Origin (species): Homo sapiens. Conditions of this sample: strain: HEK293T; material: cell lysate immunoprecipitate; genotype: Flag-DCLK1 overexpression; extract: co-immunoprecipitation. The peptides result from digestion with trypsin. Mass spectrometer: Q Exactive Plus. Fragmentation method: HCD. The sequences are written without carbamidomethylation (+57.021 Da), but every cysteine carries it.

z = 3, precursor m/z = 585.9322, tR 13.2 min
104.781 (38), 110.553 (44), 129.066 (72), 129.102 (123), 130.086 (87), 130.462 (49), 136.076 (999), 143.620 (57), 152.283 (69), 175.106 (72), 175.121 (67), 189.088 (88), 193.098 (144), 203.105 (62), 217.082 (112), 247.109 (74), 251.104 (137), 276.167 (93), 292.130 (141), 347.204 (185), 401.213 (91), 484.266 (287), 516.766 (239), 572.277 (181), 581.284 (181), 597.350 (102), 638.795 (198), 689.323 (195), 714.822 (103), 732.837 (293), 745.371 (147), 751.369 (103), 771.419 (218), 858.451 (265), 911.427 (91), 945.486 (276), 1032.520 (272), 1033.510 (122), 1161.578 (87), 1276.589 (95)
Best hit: AGYSTDESSSSSLHATR, 0.99
Formula: C70H110N22O31
Explained intensity: 76%
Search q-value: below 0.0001
Organism: Homo sapiens
Marked peaks: y(1) (175.12), y(2) (276.17), y(3) (347.20), y(4) (484.27), y(5) (597.35), y(7) (771.42), y(8) (858.45), y(9) (945.49), y(10) (1032.52), y(10)^2 (516.77), y(11) (1161.58), y(11)^2 (581.28), y(12) (1276.59), y(12)^2 (638.80), y(13)^2 (689.32), y(14)^2 (732.84), b(2) (129.07), b(3) (292.13), y(11)-18^2 (572.28), int. ST (189.09), int. TD (217.08), int. YS (251.10), Imm-Y (136.08)